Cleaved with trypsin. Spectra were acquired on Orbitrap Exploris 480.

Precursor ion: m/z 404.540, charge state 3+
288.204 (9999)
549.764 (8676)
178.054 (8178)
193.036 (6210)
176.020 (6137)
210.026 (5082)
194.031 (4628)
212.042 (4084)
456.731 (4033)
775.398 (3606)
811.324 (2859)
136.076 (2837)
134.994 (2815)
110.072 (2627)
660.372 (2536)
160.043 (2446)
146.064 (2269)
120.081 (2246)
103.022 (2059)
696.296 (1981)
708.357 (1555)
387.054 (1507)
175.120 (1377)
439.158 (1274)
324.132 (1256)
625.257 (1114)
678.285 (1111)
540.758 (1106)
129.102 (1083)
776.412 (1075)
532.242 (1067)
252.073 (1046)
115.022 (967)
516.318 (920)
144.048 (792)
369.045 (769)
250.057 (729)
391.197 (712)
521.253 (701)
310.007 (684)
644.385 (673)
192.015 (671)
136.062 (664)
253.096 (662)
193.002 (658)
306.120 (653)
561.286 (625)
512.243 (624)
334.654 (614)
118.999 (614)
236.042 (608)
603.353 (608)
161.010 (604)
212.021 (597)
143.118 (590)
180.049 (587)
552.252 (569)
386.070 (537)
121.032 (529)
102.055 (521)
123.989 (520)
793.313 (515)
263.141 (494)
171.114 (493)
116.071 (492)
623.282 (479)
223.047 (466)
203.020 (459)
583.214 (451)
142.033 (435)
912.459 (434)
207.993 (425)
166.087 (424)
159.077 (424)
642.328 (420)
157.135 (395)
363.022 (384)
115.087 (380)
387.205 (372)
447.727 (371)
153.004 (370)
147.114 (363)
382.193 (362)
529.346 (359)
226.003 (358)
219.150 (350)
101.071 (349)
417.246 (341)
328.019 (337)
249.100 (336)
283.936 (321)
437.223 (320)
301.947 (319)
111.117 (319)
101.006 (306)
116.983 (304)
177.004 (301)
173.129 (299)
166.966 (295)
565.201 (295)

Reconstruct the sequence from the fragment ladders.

The precursor ion (m/z 404.540, charge 3+) has a neutral mass of 1210.598 Da.

y ladder, starting at 19.018 for water plus a proton, read from the C-terminus:
y1 175.120: +156.102 = R
y2 288.204: +113.084 = L/I
y4 516.318: +228.114 = a gap consistent with D + L/I, or E + V
y5 603.353: +87.035 = S
y6 660.372: +57.019 = G
y7 775.398: +115.026 = D
y8 912.459: +137.061 = H
From the end of the y ladder to the whole peptide (MH+): 299.15 = a gap consistent with L/I + W

In the b series, reading runs from the N-terminus and begins at a proton (1.007):
b2 171.114: +170.107 = a gap consistent with A + V, or G + L/I
b? 696.296: +525.182 = a gap that this step does not resolve

Joining the ladders at b 171.114 and y 912.459: 129.04 = E

These steps get as far as <170.107>EHDGS<228.114>LR, leaving the gaps open. Mass does not tell L from I, so L stands for either.

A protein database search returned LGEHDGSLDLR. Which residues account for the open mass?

Gap 170.107 -> LG (170.106)
Gap 228.114 -> LD (228.111)
Its calculated mass is 1210.594 Da, and the precursor gives 1210.598.

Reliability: 0.99
Peak annotations: y2+ (288.20) | y10++ (549.76) | y8++ (456.73) | y7+ (775.40) | immonium H (110.07) | y6+ (660.37) | b7+ (696.30) | y1+ (175.12) | internal GEHD (439.16) | internal GEH (324.13) | b7-H2O+ (678.29) | y10-H2O++ (540.76) | y4+ (516.32) | y9++ (521.25) | internal GEH-H2O (306.12) | y9-H2O++ (512.24) | y5+ (603.35) | a2+ (143.12) | immonium E (102.06) | b2+ (171.11) | y8+ (912.46) | y8-H2O++ (447.73)